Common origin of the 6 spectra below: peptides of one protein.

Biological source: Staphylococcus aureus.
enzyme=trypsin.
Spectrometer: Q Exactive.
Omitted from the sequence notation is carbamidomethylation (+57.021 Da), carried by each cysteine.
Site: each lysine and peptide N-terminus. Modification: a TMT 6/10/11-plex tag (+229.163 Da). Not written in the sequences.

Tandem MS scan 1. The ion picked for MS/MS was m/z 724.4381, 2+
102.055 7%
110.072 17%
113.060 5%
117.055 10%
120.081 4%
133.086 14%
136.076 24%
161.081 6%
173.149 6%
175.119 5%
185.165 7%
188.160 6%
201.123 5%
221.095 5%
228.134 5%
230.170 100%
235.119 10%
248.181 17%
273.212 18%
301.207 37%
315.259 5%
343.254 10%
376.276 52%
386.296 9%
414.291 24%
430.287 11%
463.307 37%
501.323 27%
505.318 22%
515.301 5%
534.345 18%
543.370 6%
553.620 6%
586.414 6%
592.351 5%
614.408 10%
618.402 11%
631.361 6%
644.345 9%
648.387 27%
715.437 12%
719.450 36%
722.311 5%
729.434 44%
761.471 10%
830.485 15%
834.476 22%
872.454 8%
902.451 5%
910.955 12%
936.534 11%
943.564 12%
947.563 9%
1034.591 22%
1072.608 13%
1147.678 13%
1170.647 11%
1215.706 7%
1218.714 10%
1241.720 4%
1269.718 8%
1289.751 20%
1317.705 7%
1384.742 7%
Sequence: ALSIDTIEK (firm)
Peak annotations:
102.055 7% "immonium E"
110.072 17% "?"
113.060 5% "?"
117.055 10% "?"
120.081 4% "?"
133.086 14% "?"
136.076 24% "?"
161.081 6% "?"
173.149 6% "?"
175.119 5% "?"
185.165 7% "?"
188.160 6% "?"
201.123 5% "int. LS"
221.095 5% "?"
228.134 5% "?"
230.170 100% "intact tag"
235.119 10% "?"
248.181 17% "?"
273.212 18% "a1"
301.207 37% "b1"
315.259 5% "?"
343.254 10% "?"
376.276 52% "y1"
386.296 9% "a2"
414.291 24% "b2"
430.287 11% "?"
463.307 37% "?"
501.323 27% "b3"
505.318 22% "y2"
515.301 5% "?"
534.345 18% "?"
543.370 6% "?"
553.620 6% "?"
586.414 6% "a4"
592.351 5% "?"
614.408 10% "b4"
618.402 11% "y3"
631.361 6% "?"
644.345 9% "?"
648.387 27% "?"
715.437 12% "parent-H2O^2+"
719.450 36% "y4"
722.311 5% "?"
729.434 44% "b5"
761.471 10% "?"
830.485 15% "b6"
834.476 22% "y5"
872.454 8% "?"
902.451 5% "?"
910.955 12% "?"
936.534 11% "?"
943.564 12% "b7"
947.563 9% "y6"
1034.591 22% "y7"
1072.608 13% "b8"
1147.678 13% "y8"
1170.647 11% "?"
1215.706 7% "?"
1218.714 10% "?"
1241.720 4% "?"
1269.718 8% "?"
1289.751 20% "?"
1317.705 7% "?"
1384.742 7% "?"

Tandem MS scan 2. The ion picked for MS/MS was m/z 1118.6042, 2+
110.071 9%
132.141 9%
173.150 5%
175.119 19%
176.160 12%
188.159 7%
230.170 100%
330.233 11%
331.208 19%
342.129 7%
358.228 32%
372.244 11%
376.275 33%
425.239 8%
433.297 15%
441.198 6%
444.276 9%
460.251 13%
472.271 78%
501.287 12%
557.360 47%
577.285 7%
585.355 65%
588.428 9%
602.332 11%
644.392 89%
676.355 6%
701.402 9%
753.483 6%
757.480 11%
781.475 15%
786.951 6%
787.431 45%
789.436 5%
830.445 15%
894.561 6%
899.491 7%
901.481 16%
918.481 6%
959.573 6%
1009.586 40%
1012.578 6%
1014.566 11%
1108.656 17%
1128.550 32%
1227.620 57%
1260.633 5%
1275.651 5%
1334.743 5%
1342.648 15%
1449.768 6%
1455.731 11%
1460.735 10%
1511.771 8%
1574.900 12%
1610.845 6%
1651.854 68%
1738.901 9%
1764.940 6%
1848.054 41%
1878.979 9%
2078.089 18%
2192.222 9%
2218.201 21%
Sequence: QNLPVLDVPEDVVEEGVR (firm)
Peak annotations:
110.071 9% "?"
132.141 9% "?"
173.150 5% "?"
175.119 19% "y1"
176.160 12% "?"
188.159 7% "?"
230.170 100% "intact tag"
330.233 11% "a1"
331.208 19% "y3"
342.129 7% "int. PED"
358.228 32% "b1"
372.244 11% "?"
376.275 33% "?"
425.239 8% "int. PVLD"
433.297 15% "?"
441.198 6% "int. DVPE"
444.276 9% "a2"
460.251 13% "y4"
472.271 78% "b2"
501.287 12% "?"
557.360 47% "a3"
577.285 7% "?"
585.355 65% "b3"
588.428 9% "?"
602.332 11% "?"
644.392 89% "?"
676.355 6% "?"
701.402 9% "?"
753.483 6% "a5"
757.480 11% "?"
781.475 15% "b5"
786.951 6% "?"
787.431 45% "y7"
789.436 5% "?"
830.445 15% "?"
894.561 6% "b6"
899.491 7% "?"
901.481 16% "?"
918.481 6% "?"
959.573 6% "?"
1009.586 40% "b7"
1012.578 6% "?"
1014.566 11% "?"
1108.656 17% "b8"
1128.550 32% "y10"
1227.620 57% "y11"
1260.633 5% "?"
1275.651 5% "?"
1334.743 5% "b10"
1342.648 15% "y12"
1449.768 6% "b11"
1455.731 11% "y13"
1460.735 10% "?"
1511.771 8% "?"
1574.900 12% "?"
1610.845 6% "?"
1651.854 68% "y15"
1738.901 9% "?"
1764.940 6% "y16"
1848.054 41% "?"
1878.979 9% "y17"
2078.089 18% "?"
2192.222 9% "?"
2218.201 21% "?"

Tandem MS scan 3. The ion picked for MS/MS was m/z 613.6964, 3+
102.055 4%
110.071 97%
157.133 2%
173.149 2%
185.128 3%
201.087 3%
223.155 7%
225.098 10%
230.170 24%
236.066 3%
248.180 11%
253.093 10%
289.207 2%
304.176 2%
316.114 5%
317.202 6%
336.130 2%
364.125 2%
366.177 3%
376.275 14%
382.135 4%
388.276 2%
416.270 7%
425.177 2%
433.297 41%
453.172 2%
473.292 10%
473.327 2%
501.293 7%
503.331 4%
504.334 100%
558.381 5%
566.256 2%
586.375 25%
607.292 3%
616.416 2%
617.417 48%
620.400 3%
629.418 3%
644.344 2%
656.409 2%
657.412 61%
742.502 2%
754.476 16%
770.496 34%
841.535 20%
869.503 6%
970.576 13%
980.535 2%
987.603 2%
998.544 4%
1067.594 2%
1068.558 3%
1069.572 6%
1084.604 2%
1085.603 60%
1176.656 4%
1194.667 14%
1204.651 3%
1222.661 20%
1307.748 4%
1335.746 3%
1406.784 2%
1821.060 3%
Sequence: SVGLALAEDHLAGK (firm)
Peak annotations:
102.055 4% "immonium E"
110.071 97% "immonium H"
157.133 2% "int. LA-CO"
173.149 2% "?"
185.128 3% "int. LA"
201.087 3% "int. AE"
223.155 7% "?"
225.098 10% "int. DH-CO"
230.170 24% "intact tag"
236.066 3% "?"
248.180 11% "?"
253.093 10% "int. DH"
289.207 2% "a1"
304.176 2% "?"
316.114 5% "int. AED"
317.202 6% "b1"
336.130 2% "?"
364.125 2% "int. EDH-H2O"
366.177 3% "int. DHL"
376.275 14% "y1"
382.135 4% "int. EDH"
388.276 2% "a2"
416.270 7% "b2"
425.177 2% "?"
433.297 41% "y2"
453.172 2% "int. AEDH"
473.292 10% "b3"
473.327 2% "?"
501.293 7% "?"
503.331 4% "?"
504.334 100% "y3"
558.381 5% "a4"
566.256 2% "?"
586.375 25% "b4"
607.292 3% "?"
616.416 2% "?"
617.417 48% "y4"
620.400 3% "?"
629.418 3% "a5"
644.344 2% "?"
656.409 2% "?"
657.412 61% "b5"
742.502 2% "a6"
754.476 16% "y5"
770.496 34% "b6"
841.535 20% "b7"
869.503 6% "y6"
970.576 13% "b8"
980.535 2% "y7-H2O"
987.603 2% "?"
998.544 4% "y7"
1067.594 2% "b9-H2O"
1068.558 3% "?"
1069.572 6% "?"
1084.604 2% "?"
1085.603 60% "b9"
1176.656 4% "?"
1194.667 14% "a10"
1204.651 3% "b10-H2O"
1222.661 20% "b10"
1307.748 4% "a11"
1335.746 3% "b11"
1406.784 2% "b12"
1821.060 3% "?"

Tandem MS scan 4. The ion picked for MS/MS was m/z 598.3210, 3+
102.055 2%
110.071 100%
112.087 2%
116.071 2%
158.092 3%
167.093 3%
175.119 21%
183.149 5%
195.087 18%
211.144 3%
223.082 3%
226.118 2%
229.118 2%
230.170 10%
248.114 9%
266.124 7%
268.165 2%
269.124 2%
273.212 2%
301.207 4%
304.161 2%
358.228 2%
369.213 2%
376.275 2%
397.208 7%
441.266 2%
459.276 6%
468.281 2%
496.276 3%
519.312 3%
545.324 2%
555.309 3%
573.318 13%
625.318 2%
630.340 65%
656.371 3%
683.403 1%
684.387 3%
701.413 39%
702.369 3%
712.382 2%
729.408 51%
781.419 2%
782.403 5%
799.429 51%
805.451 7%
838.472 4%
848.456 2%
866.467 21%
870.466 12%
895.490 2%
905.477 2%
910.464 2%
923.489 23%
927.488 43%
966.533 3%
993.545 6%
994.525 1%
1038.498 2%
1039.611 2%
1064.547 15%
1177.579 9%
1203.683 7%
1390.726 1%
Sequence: AGTNGVHGAPLGEVER (firm)
Peak annotations:
102.055 2% "immonium E"
110.071 100% "immonium H"
112.087 2% "immonium R-NH3"
116.071 2% "?"
158.092 3% "y1-NH3"
167.093 3% "int. HG-CO"
175.119 21% "y1"
183.149 5% "int. PL-CO"
195.087 18% "int. HG"
211.144 3% "int. PL"
223.082 3% "?"
226.118 2% "int. GAP"
229.118 2% "int. EV"
230.170 10% "intact tag"
248.114 9% "?"
266.124 7% "int. HGA"
268.165 2% "int. PLG"
269.124 2% "?"
273.212 2% "a1"
301.207 4% "b1"
304.161 2% "y2"
358.228 2% "b2"
369.213 2% "?"
376.275 2% "?"
397.208 7% "int. PLGE"
441.266 2% "b3-H2O"
459.276 6% "b3"
468.281 2% "?"
496.276 3% "int. PLGEV"
519.312 3% "?"
545.324 2% "a4"
555.309 3% "b4-H2O"
573.318 13% "b4"
625.318 2% "int. PLGEVE"
630.340 65% "b5"
656.371 3% "?"
683.403 1% "?"
684.387 3% "?"
701.413 39% "a6"
702.369 3% "?"
712.382 2% "b6-NH3"
729.408 51% "b6"
781.419 2% "y7-H2O"
782.403 5% "y7-NH3"
799.429 51% "y7"
805.451 7% "?"
838.472 4% "a7"
848.456 2% "b7-H2O"
866.467 21% "b7"
870.466 12% "y8"
895.490 2% "a8"
905.477 2% "b8-H2O"
910.464 2% "y9-NH3"
923.489 23% "b8"
927.488 43% "y9"
966.533 3% "a9"
993.545 6% "?"
994.525 1% "b9"
1038.498 2% "?"
1039.611 2% "?"
1064.547 15% "y10"
1177.579 9% "?"
1203.683 7% "?"
1390.726 1% "b13"

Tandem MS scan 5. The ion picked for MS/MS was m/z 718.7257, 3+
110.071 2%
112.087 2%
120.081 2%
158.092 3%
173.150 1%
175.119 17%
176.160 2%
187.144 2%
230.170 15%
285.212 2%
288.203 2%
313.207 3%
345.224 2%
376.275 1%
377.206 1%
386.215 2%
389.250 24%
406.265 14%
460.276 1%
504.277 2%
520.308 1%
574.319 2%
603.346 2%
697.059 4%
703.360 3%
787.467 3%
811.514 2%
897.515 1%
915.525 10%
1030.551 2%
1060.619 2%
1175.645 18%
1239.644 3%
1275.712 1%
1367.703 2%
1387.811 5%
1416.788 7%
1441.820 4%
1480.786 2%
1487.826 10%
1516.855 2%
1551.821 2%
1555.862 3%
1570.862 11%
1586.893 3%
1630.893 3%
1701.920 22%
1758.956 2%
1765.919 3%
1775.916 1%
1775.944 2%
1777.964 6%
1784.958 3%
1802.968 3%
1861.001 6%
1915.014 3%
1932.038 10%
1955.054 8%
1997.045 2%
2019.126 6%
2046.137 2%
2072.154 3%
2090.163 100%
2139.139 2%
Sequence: M(ox)FNEKDQLAVDTLR (firm)
Peak annotations:
110.071 2% "?"
112.087 2% "immonium R-NH3"
120.081 2% "immonium F"
158.092 3% "y1-NH3"
173.150 1% "?"
175.119 17% "y1"
176.160 2% "?"
187.144 2% "?"
230.170 15% "intact tag"
285.212 2% "?"
288.203 2% "y2"
313.207 3% "?"
345.224 2% "?"
376.275 1% "?"
377.206 1% "b1"
386.215 2% "?"
389.250 24% "y3"
406.265 14% "?"
460.276 1% "b2-CH4SO"
504.277 2% "y4"
520.308 1% "?"
574.319 2% "b3-CH4SO"
603.346 2% "y5"
697.059 4% "?"
703.360 3% "b4-CH4SO"
787.467 3% "y7"
811.514 2% "?"
897.515 1% "y8-H2O"
915.525 10% "y8"
1030.551 2% "y9"
1060.619 2% "b5-CH4SO"
1175.645 18% "b6-CH4SO"
1239.644 3% "b6"
1275.712 1% "?"
1367.703 2% "b7"
1387.811 5% "y10"
1416.788 7% "b8-CH4SO"
1441.820 4% "?"
1480.786 2% "b8"
1487.826 10% "b9-CH4SO"
1516.855 2% "y11"
1551.821 2% "b9"
1555.862 3% "?"
1570.862 11% "?"
1586.893 3% "b10-CH4SO"
1630.893 3% "y12"
1701.920 22% "b11-CH4SO"
1758.956 2% "?"
1765.919 3% "b11"
1775.916 1% "?"
1775.944 2% "?"
1777.964 6% "y13"
1784.958 3% "?"
1802.968 3% "b12-CH4SO"
1861.001 6% "?"
1915.014 3% "?"
1932.038 10% "?"
1955.054 8% "?"
1997.045 2% "?"
2019.126 6% "?"
2046.137 2% "?"
2072.154 3% "?"
2090.163 100% "?"
2139.139 2% "?"

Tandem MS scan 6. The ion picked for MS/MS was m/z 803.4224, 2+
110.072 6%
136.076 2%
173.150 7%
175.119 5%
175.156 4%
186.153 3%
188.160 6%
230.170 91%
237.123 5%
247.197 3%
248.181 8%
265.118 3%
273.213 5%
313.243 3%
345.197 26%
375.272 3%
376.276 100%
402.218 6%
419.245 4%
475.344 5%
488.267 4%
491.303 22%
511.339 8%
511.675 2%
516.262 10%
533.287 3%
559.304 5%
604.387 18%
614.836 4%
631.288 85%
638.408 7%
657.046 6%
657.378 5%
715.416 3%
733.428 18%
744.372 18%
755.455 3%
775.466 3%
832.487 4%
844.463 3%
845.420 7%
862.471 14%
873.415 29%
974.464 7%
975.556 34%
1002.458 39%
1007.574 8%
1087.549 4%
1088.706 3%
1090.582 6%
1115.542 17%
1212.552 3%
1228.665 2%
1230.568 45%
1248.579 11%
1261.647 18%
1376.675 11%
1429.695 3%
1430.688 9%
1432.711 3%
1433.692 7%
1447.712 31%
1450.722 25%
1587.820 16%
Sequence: DGNDLEEIDK (firm)
Peak annotations:
110.072 6% "?"
136.076 2% "?"
173.150 7% "?"
175.119 5% "?"
175.156 4% "?"
186.153 3% "?"
188.160 6% "?"
230.170 91% "intact tag"
237.123 5% "?"
247.197 3% "?"
248.181 8% "?"
265.118 3% "?"
273.213 5% "?"
313.243 3% "?"
345.197 26% "b1"
375.272 3% "?"
376.276 100% "y1"
402.218 6% "b2"
419.245 4% "?"
475.344 5% "?"
488.267 4% "a3"
491.303 22% "y2"
511.339 8% "?"
511.675 2% "?"
516.262 10% "b3"
533.287 3% "?"
559.304 5% "?"
604.387 18% "y3"
614.836 4% "?"
631.288 85% "b4"
638.408 7% "?"
657.046 6% "?"
657.378 5% "?"
715.416 3% "y4-H2O"
733.428 18% "y4"
744.372 18% "b5"
755.455 3% "?"
775.466 3% "?"
832.487 4% "?"
844.463 3% "y5-H2O"
845.420 7% "a6"
862.471 14% "y5"
873.415 29% "b6"
974.464 7% "a7"
975.556 34% "y6"
1002.458 39% "b7"
1007.574 8% "?"
1087.549 4% "a8"
1088.706 3% "?"
1090.582 6% "y7"
1115.542 17% "b8"
1212.552 3% "b9-H2O"
1228.665 2% "?"
1230.568 45% "b9"
1248.579 11% "?"
1261.647 18% "y9"
1376.675 11% "?"
1429.695 3% "?"
1430.688 9% "?"
1432.711 3% "?"
1433.692 7% "?"
1447.712 31% "?"
1450.722 25% "?"
1587.820 16% "?"

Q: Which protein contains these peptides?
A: Transketolase (tkt, P66962).

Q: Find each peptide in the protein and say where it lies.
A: MFNEKDQLAVDTLR (1-14), ALSIDTIEK (15-23), SVGLALAEDHLAGK (124-137), DGNDLEEIDK (218-227), AGTNGVHGAPLGEVER (255-270), QNLPVLDVPEDVVEEGVR (520-537).

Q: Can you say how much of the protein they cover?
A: 81 of 662 residues covered (12%).